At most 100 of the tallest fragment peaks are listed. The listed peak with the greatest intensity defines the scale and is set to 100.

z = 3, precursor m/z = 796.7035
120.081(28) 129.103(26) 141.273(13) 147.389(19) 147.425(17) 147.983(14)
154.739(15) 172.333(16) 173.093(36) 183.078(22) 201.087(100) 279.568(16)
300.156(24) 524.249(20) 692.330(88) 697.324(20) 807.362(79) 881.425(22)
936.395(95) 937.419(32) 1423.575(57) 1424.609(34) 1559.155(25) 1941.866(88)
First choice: EAVFYNKLDDEKEDTSNSQR, probability 0.90
Calculated monoisotopic mass: 2387.0877 Da | Precursor mass error: +0.4 ppm | Intensity explained: 70% | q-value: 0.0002 | Protein: Sulfide:quinone oxidoreductase, mitochondrial (LOC113494746, A0A7E5VLC4) | Protein's organism: Trichoplusia ni | Measured neutral mass: 2387.089 Da | Order not fixed by the main ion series: E1-A2, Y5-L8, D9-K12, T15-R20
Assigned peaks: 120.081 = imm(F), 173.093 = a2, 183.078 = b2-H2O, 201.087 = b2, 300.156 = b3, 524.249 = internal VFYN, 692.330 = y6, 807.362 = y7, 936.395 = y8, 1423.575 = y12, 1941.866 = y16

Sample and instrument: Species in the dataset: Spodoptera frugiperda and Trichoplusia ni. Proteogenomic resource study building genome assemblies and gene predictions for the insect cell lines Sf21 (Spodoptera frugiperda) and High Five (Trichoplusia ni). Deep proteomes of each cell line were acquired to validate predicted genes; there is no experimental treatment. Proteins were digested with trypsin. Note that fragments of known charge are reported as if singly charged.